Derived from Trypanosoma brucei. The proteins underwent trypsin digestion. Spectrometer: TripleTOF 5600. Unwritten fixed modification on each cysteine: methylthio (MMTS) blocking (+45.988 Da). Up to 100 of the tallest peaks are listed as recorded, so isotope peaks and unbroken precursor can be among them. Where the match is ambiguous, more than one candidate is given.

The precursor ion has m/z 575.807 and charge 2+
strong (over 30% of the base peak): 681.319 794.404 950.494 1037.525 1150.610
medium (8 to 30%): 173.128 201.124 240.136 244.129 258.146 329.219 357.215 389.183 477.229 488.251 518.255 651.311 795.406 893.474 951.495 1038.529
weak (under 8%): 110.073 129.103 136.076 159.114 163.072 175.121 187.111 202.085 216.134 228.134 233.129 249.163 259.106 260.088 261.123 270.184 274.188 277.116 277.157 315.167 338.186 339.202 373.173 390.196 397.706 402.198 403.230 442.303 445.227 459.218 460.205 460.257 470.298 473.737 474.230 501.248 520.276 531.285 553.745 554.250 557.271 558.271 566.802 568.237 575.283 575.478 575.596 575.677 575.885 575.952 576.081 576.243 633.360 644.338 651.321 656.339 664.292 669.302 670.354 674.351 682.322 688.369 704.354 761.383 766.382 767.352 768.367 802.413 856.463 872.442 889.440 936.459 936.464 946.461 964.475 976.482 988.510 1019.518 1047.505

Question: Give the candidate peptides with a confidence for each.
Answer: ISGVIYDEVR
Posterior probability: 99%
Alternatives: none

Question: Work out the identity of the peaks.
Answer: imm Y (136.076), a2+ (173.128), y1+ (175.121), b2+ (201.124), b3-H2O+ (240.136), int. SGV (244.129), b3+ (258.146), y2+ (274.188), int. IY (277.157), a4+ (329.219), b4-H2O+ (339.202), b4+ (357.215), y6++ (397.706), y3+ (403.230), a5+ (442.303), b5+ (470.298), y4+ (518.255), prec-H2O++ (566.802), b6+ (633.360), y5-NH3+ (664.292), y5+ (681.319), y5+ M+1 (682.322), y6+ (794.404), y6+ M+1 (795.406), y7+ (893.474), y8+ (950.494), y8+ M+1 (951.495), y9-H2O+ (1019.518), y9+ (1037.525), y9+ M+1 (1038.529), prec+ (1150.610)

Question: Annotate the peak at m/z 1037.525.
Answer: m/z 1037.525 = y9+; the last 9 residues (SGVIYDEVR), charge 1+.

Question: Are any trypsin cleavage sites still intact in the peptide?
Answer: No site was missed.